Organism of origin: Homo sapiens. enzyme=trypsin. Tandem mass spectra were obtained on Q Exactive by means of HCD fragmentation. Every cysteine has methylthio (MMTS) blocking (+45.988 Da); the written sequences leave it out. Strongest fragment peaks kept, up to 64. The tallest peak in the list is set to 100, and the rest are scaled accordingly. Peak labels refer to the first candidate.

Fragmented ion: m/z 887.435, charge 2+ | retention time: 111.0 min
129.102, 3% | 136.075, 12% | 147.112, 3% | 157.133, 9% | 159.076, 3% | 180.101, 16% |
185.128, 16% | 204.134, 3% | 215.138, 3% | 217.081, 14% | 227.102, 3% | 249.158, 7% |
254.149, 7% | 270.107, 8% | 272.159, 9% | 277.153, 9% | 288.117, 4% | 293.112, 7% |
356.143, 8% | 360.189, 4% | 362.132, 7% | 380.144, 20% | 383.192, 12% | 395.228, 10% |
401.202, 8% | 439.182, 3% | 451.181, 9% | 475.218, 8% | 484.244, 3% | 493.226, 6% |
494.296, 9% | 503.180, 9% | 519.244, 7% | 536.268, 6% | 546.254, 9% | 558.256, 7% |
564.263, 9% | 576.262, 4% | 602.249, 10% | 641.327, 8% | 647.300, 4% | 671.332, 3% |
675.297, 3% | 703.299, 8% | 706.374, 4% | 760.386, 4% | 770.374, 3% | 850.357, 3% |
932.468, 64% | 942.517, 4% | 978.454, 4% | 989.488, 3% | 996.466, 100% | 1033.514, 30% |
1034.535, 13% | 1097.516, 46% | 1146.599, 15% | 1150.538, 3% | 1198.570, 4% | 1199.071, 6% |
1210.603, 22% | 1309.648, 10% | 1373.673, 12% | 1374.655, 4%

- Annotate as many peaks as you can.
    147.112 y1
  395.228 y3
  494.296 y4
  641.327 y5
  770.374 y6
  996.466 y8
  1097.516 y9
  1210.603 y10
  1373.673 y11
  185.128 b2
  272.159 b3
  401.202 b4
  564.263 b5
  129.102 y1-H2O
  277.153 y2-NH3
  706.374 y6-CH4SO
  932.468 y8-CH4SO
  978.454 y8-H2O
  1033.514 y9-CH4SO
  1146.599 y10-CH4SO
  254.149 b3-H2O
  383.192 b4-H2O
  546.254 b5-H2O
  760.386 b7-H2O
  157.133 a2
  536.268 a5
  159.076 AS internal
  215.138 LT internal
  217.081 SE internal
  227.102 PE internal
  270.107 ASE-H2O internal
  288.117 ASE internal
  293.112 EY internal
  356.143 PEE internal
  362.132 SEY-H2O internal
  380.144 SEY internal
  451.181 ASEY internal
  493.226 SEYL internal
  503.180 PEEM(+15.99) internal
  602.249 PEEM(+15.99)V internal
  703.299 PEEM(+15.99)VT internal
  136.075 immonium Y

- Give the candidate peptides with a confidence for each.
  LASEYLTPEEM(+15.99)VTFK
Match probability: 99%

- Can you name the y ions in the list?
  y1, y3, y4, y5, y6, y8, y9, y10 and y11.